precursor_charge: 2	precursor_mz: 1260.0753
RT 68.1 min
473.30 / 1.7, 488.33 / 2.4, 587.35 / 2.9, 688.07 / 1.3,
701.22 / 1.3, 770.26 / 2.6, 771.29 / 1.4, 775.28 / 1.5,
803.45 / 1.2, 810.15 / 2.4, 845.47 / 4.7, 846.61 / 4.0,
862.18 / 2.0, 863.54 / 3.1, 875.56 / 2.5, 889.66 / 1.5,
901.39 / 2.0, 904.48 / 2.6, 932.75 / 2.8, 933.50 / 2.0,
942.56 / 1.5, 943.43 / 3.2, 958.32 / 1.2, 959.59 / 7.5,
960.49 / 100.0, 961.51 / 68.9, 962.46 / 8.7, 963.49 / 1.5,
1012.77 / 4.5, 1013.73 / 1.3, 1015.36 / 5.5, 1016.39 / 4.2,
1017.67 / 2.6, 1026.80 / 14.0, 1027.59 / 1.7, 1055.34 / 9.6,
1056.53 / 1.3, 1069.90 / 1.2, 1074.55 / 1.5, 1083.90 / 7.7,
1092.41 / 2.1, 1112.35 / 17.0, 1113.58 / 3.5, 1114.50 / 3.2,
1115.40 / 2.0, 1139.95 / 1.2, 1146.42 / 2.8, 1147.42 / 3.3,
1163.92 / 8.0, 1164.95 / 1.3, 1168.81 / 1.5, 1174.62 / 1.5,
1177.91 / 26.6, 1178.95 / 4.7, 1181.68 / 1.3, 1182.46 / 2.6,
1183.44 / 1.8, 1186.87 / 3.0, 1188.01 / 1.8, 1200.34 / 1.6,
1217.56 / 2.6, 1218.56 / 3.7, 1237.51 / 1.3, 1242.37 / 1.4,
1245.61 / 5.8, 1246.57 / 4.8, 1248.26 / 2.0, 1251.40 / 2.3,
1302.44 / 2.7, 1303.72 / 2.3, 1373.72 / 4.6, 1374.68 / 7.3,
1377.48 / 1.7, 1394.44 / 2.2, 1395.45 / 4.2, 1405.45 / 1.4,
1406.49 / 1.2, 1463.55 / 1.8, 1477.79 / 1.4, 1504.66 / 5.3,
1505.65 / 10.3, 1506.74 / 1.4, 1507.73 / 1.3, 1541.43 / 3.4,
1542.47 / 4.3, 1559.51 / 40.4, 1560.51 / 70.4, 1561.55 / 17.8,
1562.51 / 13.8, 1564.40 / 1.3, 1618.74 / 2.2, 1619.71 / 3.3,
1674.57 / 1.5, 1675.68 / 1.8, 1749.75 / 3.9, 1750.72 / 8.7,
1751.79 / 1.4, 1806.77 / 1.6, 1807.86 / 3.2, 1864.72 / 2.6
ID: [TMT6plex]-EEK[TMT6plex]DPGMGAMGGMGGGMGGGMF (99%)
Modifications: a TMT 6/10/11-plex tag on the N-terminus and a TMT 6/10/11-plex tag on K3 | Molecular formula: C98[13C]8H169N25[15N]2O33S5 | Bonds covered: 12 of 21 | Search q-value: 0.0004 | Precursor neutral mass: 2518.136 Da
Assigned peaks: b2 at 488.33 | y9 at 770.26 | y9 iso1 at 771.29 | b3 at 845.47 | y10 at 901.39 | b4-NH3 at 943.43 | b4 at 960.49 | b4 iso1 at 961.51 | y12 at 1015.36 | b17(2+) at 1026.80 | b18(2+) at 1055.34 | b20(2+) at 1112.35 | y13 at 1146.42 | b21(2+) at 1177.91 | b7 at 1245.61 | b7 iso1 at 1246.57 | b9 at 1373.72 | b10 at 1504.66 | y18 at 1559.51 | b12 at 1618.74 | b13 at 1749.75

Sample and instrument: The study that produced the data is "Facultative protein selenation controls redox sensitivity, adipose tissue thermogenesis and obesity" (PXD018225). organism=Mus musculus. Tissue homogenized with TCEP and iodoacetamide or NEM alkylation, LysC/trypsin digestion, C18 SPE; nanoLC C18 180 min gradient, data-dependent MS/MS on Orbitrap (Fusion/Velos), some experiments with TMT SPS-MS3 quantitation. The sample was digested using trypsin. Data were collected with CID fragmentation on LTQ Orbitrap Velos. MS2 resolution: low (0.5 m/z tolerance).